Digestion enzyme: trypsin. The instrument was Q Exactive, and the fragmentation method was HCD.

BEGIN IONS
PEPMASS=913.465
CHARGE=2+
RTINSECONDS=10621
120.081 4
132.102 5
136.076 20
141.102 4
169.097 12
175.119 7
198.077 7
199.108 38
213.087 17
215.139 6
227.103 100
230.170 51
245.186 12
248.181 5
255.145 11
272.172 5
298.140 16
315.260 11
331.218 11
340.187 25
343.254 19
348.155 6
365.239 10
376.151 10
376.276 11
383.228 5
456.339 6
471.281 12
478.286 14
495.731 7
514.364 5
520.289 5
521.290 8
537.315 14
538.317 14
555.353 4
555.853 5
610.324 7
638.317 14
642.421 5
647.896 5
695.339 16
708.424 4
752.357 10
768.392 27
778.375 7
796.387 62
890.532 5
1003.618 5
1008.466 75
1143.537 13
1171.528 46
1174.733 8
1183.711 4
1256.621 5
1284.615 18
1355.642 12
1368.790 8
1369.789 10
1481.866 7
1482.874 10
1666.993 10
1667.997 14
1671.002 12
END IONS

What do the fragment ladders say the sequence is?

The precursor appears at m/z 913.465 with charge 2+; its neutral mass is 1824.915 Da.

y ions, from the C-terminus, starting at water plus a proton (19.018):
y1 132.102: +113.084 = L/I
y2 245.186: +113.084 = L/I
y4 471.281: +226.095 = a gap consistent with E + P
How far from the last y ion to MH+? 1354.64 = a stretch that the mass alone does not identify

b ladder from the N-terminus, baseline proton = 1.007:
b1 331.218: +330.211 = T with the terminal +229.16
b2 478.286: +147.068 = F
b3 638.317: +160.031 = C(+57.02)
b4 695.339: +57.022 = G
b5 796.387: +101.048 = T
b7 1008.466: +212.079 = a gap consistent with D + P
b8 1171.528: +163.062 = Y
b9 1284.615: +113.087 = L/I
b10 1355.642: +71.027 = A

From these steps alone: (+229.16)-TFC(+57.02)GT<212.079>YLA<226.095>LL. Mass does not tell L from I, so L stands for either.

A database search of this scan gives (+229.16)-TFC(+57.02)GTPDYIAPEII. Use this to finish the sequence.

212.079 = PD (calculated 212.080)
226.095 = PE (calculated 226.095)
Whole peptide: calculated 1824.917 Da, measured 1824.915.

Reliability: strong
Close rivals: (+229.16)-TFC(+57.02)GTPDYIAPEIL (very weak)
Interpreted peaks for the leading candidate: 120.081 F immonium; 132.102 y_1; 136.076 Y immonium; 230.170 intact tag; 245.186 y_2; 298.140 int. APE; 331.218 b_1; 340.187 int. PEI; 376.151 int. PDY; 471.281 y_4; 478.286 b_2; 610.324 a_3; 638.317 b_3; 695.339 b_4; 768.392 a_5; 778.375 b_5-18; 796.387 b_5; 1008.466 b_7; 1143.537 a_8; 1171.528 b_8; 1256.621 a_9; 1284.615 b_9; 1355.642 b_10